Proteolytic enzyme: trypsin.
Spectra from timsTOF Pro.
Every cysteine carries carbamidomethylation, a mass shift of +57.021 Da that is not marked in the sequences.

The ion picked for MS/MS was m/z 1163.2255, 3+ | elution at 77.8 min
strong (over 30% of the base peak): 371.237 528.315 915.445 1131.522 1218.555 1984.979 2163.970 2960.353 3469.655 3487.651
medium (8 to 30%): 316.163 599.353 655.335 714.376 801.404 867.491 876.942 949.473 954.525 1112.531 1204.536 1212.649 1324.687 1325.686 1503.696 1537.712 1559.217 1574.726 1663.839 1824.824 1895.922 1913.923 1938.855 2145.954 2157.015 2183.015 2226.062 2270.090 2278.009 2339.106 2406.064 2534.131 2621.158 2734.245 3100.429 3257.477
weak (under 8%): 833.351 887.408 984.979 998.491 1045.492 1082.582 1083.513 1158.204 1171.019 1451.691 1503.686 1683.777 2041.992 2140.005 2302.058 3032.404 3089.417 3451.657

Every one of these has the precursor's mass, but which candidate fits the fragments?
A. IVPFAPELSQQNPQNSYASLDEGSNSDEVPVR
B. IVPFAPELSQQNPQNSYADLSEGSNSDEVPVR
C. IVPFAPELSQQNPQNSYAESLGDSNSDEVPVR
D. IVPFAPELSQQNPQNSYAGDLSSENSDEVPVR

Answer: D

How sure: 0.99
Annotation: 316.163 [PFA internal]; 371.237 [y3]; 528.315 [b5]; 599.353 [y5]; 714.376 [y6]; 801.404 [y7]; 867.491 [b8]; 915.445 [y8]; 954.525 [b9]; 1082.582 [b10]; 1131.522 [y10]; 1218.555 [y11]; 1324.687 [b12]; 1503.696 [y14]; 1574.726 [y15]; 1663.839 [b15]; 1824.824 [y17]; 1895.922 [b17-H2O]; 1913.923 [b17]; 1938.855 [y18]; 1984.979 [b18]; 2041.992 [b19]; 2140.005 [b20-NH3]; 2145.954 [y20-H2O]; 2157.015 [b20]; 2163.970 [y20]; 2270.090 [b21]; 2278.009 [y21]; 2339.106 [b22-H2O]; 2406.064 [y22]; 2534.131 [y23]; 2621.158 [y24]; 2734.245 [y25]; 2960.353 [y27]; 3257.477 [y30-H2O]; 3487.651 [parent]